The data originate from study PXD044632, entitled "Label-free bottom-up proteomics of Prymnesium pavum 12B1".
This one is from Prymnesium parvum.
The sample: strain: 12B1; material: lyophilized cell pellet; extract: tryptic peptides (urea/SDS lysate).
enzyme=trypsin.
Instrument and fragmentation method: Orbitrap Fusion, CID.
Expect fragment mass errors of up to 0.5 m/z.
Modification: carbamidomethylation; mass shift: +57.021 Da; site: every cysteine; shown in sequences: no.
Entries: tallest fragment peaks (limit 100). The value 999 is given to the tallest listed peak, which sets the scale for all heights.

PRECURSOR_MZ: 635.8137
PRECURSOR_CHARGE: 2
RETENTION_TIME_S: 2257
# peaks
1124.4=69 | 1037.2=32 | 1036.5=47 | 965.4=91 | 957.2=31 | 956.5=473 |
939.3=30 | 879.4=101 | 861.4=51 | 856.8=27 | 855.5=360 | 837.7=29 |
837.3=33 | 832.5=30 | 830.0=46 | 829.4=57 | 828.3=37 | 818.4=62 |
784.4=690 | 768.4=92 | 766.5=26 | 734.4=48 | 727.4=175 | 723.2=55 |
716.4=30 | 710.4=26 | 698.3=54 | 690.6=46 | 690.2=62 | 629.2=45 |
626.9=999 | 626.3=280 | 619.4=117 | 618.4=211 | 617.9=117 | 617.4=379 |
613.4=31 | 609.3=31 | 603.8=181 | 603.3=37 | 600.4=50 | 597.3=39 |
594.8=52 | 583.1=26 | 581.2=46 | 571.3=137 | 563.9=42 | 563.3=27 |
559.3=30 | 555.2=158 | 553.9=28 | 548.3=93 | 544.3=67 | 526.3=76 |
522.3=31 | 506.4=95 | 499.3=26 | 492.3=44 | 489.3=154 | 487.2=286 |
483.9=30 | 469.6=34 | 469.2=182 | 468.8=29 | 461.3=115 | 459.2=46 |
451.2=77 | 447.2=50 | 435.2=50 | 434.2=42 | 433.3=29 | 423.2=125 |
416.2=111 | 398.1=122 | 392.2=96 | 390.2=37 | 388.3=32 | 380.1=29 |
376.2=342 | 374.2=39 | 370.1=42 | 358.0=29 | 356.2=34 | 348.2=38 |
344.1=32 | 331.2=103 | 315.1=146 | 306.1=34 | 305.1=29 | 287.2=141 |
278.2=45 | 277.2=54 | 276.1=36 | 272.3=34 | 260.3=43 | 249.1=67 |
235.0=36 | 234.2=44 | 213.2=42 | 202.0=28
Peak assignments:
* 234.2 = y2
* 305.1 = y3
* 392.2 = y4
* 555.2 = y5
* 626.3 = y6
* 727.4 = y7
* 784.4 = y8
* 855.5 = y9
* 956.5 = y10
* 202.0 = b3
* 315.1 = b4
* 416.2 = b5
* 487.2 = b6
* 544.3 = b7
* 716.4 = b9
* 879.4 = b10
* 374.2 = y4-H2O
* 710.4 = y7-NH3
* 398.1 = b5-H2O
* 469.2 = b6-H2O
* 698.3 = b9-H2O
* 861.4 = b10-H2O
* 388.3 = a5
* 459.2 = a6
* 617.4 = a8
* 287.2 = a4 or y3-H2O
* 626.9 = p-H2O++
Likeliest peptide: SGGLTAGTAYSASK [firm]
PTMs: none; Elemental formula: C53H87N15O21; Precursor mass error: -5.7 ppm; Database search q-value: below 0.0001; Taxon: Prymnesium parvum; Neutral mass: 1269.613 Da